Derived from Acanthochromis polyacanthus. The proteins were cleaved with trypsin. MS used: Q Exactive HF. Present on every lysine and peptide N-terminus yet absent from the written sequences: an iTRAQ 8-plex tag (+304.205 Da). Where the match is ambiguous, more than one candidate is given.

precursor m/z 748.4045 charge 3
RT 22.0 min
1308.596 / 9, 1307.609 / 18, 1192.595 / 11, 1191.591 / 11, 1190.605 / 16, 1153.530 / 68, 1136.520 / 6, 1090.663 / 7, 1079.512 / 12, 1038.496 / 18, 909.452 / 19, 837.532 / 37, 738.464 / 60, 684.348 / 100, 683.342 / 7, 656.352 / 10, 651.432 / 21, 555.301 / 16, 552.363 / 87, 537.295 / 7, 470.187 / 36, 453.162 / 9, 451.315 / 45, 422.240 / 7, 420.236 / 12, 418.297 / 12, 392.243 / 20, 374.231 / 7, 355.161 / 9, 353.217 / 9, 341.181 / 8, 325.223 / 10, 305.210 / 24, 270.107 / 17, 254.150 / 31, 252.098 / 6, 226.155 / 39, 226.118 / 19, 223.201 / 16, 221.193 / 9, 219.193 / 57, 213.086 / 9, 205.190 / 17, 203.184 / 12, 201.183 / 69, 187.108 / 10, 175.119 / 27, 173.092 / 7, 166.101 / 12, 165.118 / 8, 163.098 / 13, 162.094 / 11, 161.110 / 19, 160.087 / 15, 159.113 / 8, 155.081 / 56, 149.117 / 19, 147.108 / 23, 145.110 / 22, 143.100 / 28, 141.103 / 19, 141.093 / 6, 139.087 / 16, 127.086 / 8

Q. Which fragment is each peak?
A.
m/z 254.150: internal PGV
m/z 270.107: internal DPG
m/z 305.210: whole tag
m/z 353.217: internal PGVV
m/z 355.161: internal EPQ
m/z 392.243: b1
m/z 451.315: y1
m/z 470.187: internal PQED
m/z 537.295: b2-H2O
m/z 552.363: y2
m/z 555.301: b2
m/z 651.432: y3
m/z 656.352: a3
m/z 684.348: b3
m/z 738.464: y4
m/z 837.532: y5
m/z 909.452: b5
m/z 1038.496: b6
m/z 1090.663: y8
m/z 1153.530: b7
m/z 1307.609: b9

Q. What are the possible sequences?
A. SYEPQEDPGVVSVTK (high, 99%)